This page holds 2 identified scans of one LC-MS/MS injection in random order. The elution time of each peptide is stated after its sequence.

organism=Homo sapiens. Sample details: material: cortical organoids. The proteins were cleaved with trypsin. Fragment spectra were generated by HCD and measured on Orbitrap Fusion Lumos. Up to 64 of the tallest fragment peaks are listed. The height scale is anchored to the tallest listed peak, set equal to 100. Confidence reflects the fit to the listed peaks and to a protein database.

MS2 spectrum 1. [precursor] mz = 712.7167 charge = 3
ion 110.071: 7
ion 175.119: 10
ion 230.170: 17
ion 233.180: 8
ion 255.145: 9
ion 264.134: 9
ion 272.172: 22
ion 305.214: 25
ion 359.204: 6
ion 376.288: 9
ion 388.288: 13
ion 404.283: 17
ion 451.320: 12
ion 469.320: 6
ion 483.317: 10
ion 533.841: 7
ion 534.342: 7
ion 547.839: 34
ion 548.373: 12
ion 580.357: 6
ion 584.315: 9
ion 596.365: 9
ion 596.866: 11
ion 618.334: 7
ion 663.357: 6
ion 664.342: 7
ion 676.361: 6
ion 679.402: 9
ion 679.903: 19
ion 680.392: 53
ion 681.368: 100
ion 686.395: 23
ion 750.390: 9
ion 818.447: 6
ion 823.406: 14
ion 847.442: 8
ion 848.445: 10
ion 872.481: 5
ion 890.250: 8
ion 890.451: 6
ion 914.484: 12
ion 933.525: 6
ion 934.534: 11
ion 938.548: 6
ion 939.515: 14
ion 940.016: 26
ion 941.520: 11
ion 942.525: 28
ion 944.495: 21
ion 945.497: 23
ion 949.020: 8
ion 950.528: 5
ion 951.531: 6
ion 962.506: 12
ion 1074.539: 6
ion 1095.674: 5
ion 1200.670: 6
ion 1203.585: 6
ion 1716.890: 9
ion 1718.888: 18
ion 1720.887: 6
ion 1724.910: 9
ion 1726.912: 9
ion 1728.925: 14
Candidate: (+304.21)-VK(+304.21)EEPPS(+79.97)PPQSPR
Conf.: very high
Competing matches: none close
Assigned peaks:
175.12  y1
255.15  y2-NH3
272.17  y2
305.21  whole tag
359.20  y3
376.29  a1
404.28  b1
483.32  b3 2+
547.84  b4 2+
584.32  y5
596.37  b5 2+
596.87  b5 2+ isotope
663.36  y6-H2O
664.34  y6-NH3
679.40  b7-H3PO4 2+
681.37  y6
750.39  y7-H3PO4
847.44  y8-H3PO4
944.50  y9-H3PO4
945.50  y9-H3PO4 isotope
Eluted at 61.5 min

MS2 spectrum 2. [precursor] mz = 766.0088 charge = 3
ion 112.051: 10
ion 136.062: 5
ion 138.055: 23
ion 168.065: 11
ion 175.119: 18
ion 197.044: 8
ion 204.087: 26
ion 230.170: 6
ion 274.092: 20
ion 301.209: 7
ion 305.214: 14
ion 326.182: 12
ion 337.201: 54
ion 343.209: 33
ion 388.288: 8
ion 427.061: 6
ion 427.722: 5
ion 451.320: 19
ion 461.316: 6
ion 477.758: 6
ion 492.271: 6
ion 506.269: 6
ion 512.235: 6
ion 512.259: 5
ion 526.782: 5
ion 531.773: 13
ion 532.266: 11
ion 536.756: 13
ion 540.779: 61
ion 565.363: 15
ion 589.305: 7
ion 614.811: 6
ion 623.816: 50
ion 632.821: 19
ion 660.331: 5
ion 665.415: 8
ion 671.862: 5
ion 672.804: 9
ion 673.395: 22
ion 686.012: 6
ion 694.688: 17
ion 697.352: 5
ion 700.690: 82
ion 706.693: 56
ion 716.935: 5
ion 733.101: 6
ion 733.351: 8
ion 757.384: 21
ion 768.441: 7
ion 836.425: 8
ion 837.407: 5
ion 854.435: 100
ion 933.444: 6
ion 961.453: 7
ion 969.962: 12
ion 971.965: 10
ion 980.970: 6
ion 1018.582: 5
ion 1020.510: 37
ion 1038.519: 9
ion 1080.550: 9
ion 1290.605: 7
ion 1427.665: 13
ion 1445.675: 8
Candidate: (+304.21)-RPDHSGGS(+79.97)PS(+79.97)PPTSEPAR
Conf.: very high
Competing matches: none close
Assigned peaks:
175.12  y1
305.21  whole tag
326.18  y3-NH3
337.20  b3 2+
343.21  y3
427.72  y8 2+
461.32  b1
477.76  b6 2+
506.27  b7 2+
512.24  internal-PPTSE
540.78  b8-H3PO4 2+
589.31  b9-H3PO4 2+
660.33  y6
672.80  b10-H3PO4 2+
673.40  b3
733.35  p-H3PO4 3+
757.38  y7
836.43  y8-H2O
837.41  y8-NH3
854.44  y8
1020.51  y10-H3PO4
1080.55  b8-H3PO4
Eluted at 29.2 min